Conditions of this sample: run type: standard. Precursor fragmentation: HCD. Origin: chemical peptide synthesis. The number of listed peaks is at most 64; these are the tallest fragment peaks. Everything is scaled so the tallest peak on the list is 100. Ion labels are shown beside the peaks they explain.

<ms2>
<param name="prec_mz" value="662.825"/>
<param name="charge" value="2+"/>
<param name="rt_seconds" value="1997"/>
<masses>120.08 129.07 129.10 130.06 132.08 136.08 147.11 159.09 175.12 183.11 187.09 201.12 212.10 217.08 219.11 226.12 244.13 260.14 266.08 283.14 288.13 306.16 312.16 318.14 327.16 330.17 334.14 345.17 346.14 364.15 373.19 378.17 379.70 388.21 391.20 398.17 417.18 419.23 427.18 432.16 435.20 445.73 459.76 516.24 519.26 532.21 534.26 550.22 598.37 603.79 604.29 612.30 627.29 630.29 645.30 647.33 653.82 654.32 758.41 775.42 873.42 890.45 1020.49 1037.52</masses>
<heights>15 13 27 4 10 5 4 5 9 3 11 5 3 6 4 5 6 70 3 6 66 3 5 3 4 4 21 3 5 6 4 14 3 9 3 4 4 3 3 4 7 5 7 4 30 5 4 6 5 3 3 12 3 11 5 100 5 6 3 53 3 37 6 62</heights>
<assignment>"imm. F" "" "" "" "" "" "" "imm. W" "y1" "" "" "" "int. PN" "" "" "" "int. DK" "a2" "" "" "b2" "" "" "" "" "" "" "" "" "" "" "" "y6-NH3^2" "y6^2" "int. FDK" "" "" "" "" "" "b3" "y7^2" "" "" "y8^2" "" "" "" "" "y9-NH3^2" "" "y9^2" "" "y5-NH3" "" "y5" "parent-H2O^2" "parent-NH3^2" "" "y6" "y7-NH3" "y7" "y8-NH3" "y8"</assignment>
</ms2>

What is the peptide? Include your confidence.
TWFDKPNFNR
Confidence: high, 99%

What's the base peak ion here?
mz=647.33; ion=y5; description=the last 5 residues (PNFNR), charge 1+

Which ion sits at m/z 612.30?
The peak at m/z 612.30 is y9^2: the last 9 residues (WFDKPNFNR), charge 2+.